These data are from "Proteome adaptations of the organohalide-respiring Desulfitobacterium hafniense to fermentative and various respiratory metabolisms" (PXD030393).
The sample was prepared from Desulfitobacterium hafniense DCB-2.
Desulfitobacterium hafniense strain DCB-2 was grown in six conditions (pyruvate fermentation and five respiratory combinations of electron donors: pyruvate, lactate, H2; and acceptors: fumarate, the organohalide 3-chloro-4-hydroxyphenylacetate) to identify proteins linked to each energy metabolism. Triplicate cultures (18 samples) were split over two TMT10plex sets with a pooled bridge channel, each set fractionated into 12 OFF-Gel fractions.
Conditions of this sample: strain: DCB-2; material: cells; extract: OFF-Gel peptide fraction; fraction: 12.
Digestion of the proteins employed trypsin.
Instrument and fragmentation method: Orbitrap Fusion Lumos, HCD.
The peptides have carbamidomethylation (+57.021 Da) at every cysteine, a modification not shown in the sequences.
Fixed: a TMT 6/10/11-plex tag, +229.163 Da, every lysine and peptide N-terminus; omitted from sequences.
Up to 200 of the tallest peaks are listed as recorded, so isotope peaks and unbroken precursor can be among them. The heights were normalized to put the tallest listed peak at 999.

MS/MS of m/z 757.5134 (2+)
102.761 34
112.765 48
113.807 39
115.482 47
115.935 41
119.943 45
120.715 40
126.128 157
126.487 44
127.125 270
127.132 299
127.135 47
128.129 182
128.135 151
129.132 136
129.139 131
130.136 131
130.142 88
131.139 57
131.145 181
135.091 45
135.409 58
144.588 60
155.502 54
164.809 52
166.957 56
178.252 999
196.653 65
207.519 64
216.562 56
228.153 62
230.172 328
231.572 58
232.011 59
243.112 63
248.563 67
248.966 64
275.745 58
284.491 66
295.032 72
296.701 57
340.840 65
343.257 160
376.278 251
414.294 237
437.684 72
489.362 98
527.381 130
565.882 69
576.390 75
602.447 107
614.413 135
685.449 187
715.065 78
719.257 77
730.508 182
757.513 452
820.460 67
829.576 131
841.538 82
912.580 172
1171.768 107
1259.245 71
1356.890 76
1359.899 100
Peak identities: y1 at 376.278, y2 at 489.362, y3 at 602.447, y5 at 730.508, y6 at 829.576, y10 at 1171.768, b1 at 343.257, b2 at 414.294, b3 at 527.381, b4 at 614.413, b5 at 685.449, b7 at 841.538, b8 at 912.580, p^2+ at 757.513, tag ion at 230.172, reporter ion at 126.128, reporter ion at 127.125, reporter ion at 127.132, reporter ion at 127.135, reporter ion at 128.129, reporter ion at 128.135, reporter ion at 129.132, reporter ion at 129.139, reporter ion at 130.136, reporter ion at 130.142, reporter ion at 131.139, reporter ion at 131.145
ID: LALSAVGALIK
Est. probability: 99%
Runners-up: none found
Mods: only the fixed ones
Chemical formula: C65[13C]8H130N14[15N]2O17
Monoisotopic mass: 1513.0009 Da
Mass error: +7.5 ppm
Matched intensity: 59%
Backbone bonds with an ion: 10 of 10
Protein match: Alpha-ribazole transporter (Dhaf_3889, B8FSB7)
Protein positions: 27-37
Measured neutral mass: 1513.012 Da
Termini: one end was not made by the enzyme